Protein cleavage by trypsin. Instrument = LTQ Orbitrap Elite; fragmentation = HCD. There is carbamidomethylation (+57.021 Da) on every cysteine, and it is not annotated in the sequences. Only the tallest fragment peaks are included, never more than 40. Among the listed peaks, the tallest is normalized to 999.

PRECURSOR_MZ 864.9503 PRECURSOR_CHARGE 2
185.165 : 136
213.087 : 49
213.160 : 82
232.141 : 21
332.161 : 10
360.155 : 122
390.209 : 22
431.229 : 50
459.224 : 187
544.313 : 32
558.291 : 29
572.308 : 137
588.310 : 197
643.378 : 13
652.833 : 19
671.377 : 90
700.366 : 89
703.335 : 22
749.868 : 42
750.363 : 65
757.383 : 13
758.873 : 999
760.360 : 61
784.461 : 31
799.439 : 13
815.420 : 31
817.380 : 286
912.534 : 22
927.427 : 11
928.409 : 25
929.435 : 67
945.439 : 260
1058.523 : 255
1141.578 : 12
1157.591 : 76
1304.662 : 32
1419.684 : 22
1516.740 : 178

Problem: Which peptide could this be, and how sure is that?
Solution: VIPDFVIQGGDPTGTGR
Match probability: 99%

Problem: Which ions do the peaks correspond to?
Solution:
y2: 232.141
y4: 390.209
y6: 588.310
y7: 703.335
y8: 760.360
y9: 817.380
y10: 945.439
y11: 1058.523
y12: 1157.591
y13: 1304.662
y13^2+: 652.833
y14: 1419.684
y15: 1516.740
y15^2+: 758.873
y16^2+: 815.420
b2: 213.160
b5: 572.308
b6: 671.377
b7: 784.461
y10-H2O: 927.427
y10-NH3: 928.409
y15-H2O^2+: 749.868
y15-NH3^2+: 750.363
a2: 185.165
a5: 544.313
a6: 643.378
internal PD: 213.087
internal PDF: 360.155
internal PDFV: 459.224
internal PDFVIQ: 700.366

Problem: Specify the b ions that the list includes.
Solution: b2, b5, b6 and b7.